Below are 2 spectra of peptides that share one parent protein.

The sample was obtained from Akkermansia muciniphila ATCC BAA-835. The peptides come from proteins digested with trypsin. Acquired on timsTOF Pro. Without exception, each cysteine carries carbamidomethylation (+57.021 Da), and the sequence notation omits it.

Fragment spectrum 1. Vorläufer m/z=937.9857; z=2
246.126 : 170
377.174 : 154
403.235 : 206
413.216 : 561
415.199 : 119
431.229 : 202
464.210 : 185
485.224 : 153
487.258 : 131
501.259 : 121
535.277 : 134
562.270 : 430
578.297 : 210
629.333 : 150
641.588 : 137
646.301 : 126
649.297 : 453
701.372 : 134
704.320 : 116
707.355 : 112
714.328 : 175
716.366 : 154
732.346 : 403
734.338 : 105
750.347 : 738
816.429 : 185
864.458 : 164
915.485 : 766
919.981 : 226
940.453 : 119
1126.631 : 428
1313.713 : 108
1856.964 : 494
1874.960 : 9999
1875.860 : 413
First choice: FPSVMSTPIPQIISDSR
ID confidence: 99%
Lower-ranked matches: none
Annotation:
377.174: y3
403.235: a4
413.216: b4-H2O
415.199: int(PSVM)
431.229: b4
464.210: y4
562.270: b5
649.297: b6
732.346: b7-H2O
750.347: b7
864.458: y16²⁺
915.485: y8
1313.713: y12
1874.960: p

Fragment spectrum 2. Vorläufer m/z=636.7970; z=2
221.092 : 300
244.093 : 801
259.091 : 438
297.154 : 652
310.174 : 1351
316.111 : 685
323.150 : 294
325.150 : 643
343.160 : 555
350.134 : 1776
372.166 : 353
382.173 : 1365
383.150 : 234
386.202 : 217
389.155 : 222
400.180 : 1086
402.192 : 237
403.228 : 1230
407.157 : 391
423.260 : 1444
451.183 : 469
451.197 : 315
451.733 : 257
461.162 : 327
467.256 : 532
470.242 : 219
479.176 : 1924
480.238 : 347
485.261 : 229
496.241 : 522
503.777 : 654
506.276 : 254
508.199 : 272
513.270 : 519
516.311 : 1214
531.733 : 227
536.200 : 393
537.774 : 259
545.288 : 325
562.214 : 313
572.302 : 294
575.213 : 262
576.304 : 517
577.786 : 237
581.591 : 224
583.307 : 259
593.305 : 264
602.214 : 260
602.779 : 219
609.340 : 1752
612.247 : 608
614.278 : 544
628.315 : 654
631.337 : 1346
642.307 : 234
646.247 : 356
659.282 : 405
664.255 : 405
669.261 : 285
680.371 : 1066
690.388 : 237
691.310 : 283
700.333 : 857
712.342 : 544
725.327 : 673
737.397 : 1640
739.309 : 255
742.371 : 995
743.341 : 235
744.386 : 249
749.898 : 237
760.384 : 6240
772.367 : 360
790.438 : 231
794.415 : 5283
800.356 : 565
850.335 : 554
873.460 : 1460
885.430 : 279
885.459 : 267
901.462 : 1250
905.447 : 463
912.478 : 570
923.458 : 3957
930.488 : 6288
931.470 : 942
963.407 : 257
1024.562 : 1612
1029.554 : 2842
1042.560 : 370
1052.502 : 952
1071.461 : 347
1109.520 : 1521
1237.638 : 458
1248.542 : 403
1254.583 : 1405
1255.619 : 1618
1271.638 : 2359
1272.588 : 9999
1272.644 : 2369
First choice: YGEEGGAWLYK
ID confidence: 99%
Lower-ranked matches: none
Annotation:
221.092: b2
244.093: int(EGG)
310.174: y2
316.111: int(GEE)
350.134: b3
372.166: int(GGAW)
423.260: y3
451.183: a4
461.162: b4-H2O
479.176: b4
508.199: a5
536.200: b5
575.213: b6-H2O
609.340: y4
646.247: b7-H2O
664.255: b7
680.371: y5
737.397: y6
794.415: y7
850.335: b8
905.447: y8-H2O
923.458: y8
963.407: b9
1052.502: y9
1109.520: y10
1272.588: p

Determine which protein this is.
non-specific serine/threonine protein kinase (Amuc_1421, B2UKX1).

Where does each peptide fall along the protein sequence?
FPSVMSTPIPQIISDSR (413-429), YGEEGGAWLYK (638-648).

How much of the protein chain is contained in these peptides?
Covered residues: 28/871 (3%).